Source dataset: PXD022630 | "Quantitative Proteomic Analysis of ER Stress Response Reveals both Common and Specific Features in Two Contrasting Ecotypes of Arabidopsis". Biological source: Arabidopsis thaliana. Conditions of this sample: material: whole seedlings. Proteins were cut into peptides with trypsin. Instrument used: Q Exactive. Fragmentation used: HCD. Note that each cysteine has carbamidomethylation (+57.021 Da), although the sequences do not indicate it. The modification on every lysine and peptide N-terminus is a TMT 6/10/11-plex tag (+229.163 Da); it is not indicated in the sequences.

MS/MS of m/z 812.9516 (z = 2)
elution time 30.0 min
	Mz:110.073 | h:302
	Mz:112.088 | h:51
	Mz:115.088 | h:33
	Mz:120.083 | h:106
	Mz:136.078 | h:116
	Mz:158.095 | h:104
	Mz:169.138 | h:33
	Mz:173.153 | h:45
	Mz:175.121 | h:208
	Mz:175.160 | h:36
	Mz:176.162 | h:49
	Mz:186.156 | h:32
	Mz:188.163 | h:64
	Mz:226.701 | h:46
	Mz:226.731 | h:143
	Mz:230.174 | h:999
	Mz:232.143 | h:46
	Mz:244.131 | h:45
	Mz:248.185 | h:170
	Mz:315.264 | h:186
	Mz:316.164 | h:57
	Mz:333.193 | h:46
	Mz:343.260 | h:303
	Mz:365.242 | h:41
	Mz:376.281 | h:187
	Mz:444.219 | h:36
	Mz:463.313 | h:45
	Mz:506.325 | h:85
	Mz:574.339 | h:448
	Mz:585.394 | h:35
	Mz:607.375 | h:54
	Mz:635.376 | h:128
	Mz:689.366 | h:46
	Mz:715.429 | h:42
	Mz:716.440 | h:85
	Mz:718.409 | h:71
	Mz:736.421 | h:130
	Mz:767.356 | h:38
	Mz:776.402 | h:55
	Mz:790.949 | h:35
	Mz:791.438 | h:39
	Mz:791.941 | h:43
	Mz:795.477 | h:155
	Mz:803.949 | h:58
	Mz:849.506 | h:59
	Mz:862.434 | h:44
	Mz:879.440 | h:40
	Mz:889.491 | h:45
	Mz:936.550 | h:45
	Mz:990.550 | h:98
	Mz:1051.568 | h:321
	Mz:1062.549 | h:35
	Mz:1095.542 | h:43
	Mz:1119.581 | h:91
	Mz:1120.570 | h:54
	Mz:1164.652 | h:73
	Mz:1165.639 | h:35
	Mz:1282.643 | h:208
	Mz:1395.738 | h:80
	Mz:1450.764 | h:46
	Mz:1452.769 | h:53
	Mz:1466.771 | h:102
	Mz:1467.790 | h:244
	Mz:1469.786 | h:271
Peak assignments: y1 +R = 175.12 | y2 +G = 232.14 | y3 +T = 333.19 | y5 +IQ = 574.34 | y6 +D = 689.37 | y7 +S = 776.40 | y8 +L = 889.49 | y10 +ET = 1119.58 | y11 +Y = 1282.64 | b1 +L = 343.26 | b2 +Y = 506.33 | b3 +E = 635.38 | b4 +T = 736.42 | b5 +L = 849.51 | b7 +SD = 1051.57 | b8 +I = 1164.65 | y1-NH3 = 158.10 | y3-NH3 = 316.16 | b4-H2O = 718.41 | a1 = 315.26 | a3 = 607.38 | prec-H2O++ = 803.95 | int. SDIQ = 444.22 | immonium R-NH3 = 112.09 | immonium Y = 136.08 | tag ion = 230.17 | y10 M+1 = 1120.57 | b8 M+1 = 1165.64
Putative peptide: LYETLSDIQTGR
Assignment confidence: 99%
Share of listed intensity explained: 58%; Cleavages seen: 11 of 11; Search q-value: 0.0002; Observed mass: 1623.889 Da; Residues the ladder does not order: none